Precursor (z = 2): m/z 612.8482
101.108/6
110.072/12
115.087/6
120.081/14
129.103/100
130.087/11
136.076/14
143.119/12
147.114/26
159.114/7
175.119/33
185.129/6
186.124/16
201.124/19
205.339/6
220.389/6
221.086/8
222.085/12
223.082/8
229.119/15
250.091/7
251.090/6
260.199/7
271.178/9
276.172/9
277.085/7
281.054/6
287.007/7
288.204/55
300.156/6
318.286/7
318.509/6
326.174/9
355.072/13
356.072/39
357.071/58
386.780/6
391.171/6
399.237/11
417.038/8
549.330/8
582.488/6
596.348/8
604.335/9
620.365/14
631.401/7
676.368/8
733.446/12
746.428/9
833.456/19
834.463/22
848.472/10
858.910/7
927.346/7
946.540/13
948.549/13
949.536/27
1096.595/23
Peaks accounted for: y1 +K at 147.114 | y2 +L at 260.199 | y5 +TTS at 549.330 | y6 +A at 620.365 | y7 +I at 733.446 | y8 +D at 848.472 | y9 +T at 949.536 | y10 +F at 1096.595 | b2 +KF at 276.172 | b6 at 676.368 | y1-H2O at 129.103 | y1-NH3 at 130.087 | a1 at 101.108 | prec-NH3++ at 604.335 | int DIA at 300.156 | immonium F at 120.081
Possible peptides:
* KFTDIATTSLK | very strong, 99%
Modified residues: none; Monoisotopic mass: 1223.6762 Da; Bonds covered: 8 of 10; Protein: Ribosome-recycling factor, mitochondrial (RRF1, P38771); Position in protein: 93-103; Taxon: Saccharomyces cerevisiae; Precursor neutral mass: 1223.682 Da

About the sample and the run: The analysed material came from Saccharomyces cerevisiae. Sample details: material: mitochondria; genotype: wild type; method: Orbitrap Exploris 480, DDA positive mode. Enzymatic digestion was performed using trypsin. Which fragmentation method? HCD.